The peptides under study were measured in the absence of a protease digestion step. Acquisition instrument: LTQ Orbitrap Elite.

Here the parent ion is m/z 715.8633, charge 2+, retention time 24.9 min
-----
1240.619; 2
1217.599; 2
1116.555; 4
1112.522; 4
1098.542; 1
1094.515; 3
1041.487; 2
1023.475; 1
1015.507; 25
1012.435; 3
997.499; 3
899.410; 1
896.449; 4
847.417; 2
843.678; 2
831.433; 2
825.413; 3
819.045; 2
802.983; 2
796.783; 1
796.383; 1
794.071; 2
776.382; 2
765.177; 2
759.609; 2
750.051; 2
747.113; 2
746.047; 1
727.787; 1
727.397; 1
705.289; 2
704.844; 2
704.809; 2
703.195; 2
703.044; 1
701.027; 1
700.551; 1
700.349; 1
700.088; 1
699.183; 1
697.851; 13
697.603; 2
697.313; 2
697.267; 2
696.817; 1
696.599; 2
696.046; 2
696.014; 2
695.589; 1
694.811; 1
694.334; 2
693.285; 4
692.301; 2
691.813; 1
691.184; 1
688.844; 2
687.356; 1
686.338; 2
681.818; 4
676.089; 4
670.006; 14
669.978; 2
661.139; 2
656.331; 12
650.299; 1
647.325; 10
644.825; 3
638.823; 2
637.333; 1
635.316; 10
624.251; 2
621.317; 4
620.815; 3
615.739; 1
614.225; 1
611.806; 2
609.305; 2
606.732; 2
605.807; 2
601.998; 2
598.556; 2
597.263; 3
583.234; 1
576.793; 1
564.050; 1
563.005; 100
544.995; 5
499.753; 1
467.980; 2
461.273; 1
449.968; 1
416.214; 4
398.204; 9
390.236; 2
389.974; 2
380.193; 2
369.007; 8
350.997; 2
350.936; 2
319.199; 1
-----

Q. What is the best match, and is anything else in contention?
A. AAATTPAAEDAAAKAT [0.99]

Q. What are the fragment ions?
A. 319.199 y(3), 390.236 y(4), 461.273 y(5), 776.382 y(8), 847.417 y(9), 1015.507 y(11), 1116.555 y(12), 1217.599 y(13), 609.305 y(13) 2+, 644.825 y(14) 2+, 416.214 b(5), 899.410 b(10), 1041.487 b(12), 1112.522 b(13), 1240.619 b(14), 620.815 b(14) 2+, 656.331 b(15) 2+, 997.499 y(11)-H2O, 1098.542 y(12)-H2O, 398.204 b(5)-H2O, 637.333 b(8)-H2O, 1023.475 b(12)-H2O, 1094.515 b(13)-H2O, 611.806 b(14)-H2O 2+, 621.317 b(14) 2+ 13C

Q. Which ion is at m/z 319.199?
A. The ion at m/z 319.199 is y(3), corresponding to the last 3 residues (KAT), charge 1+.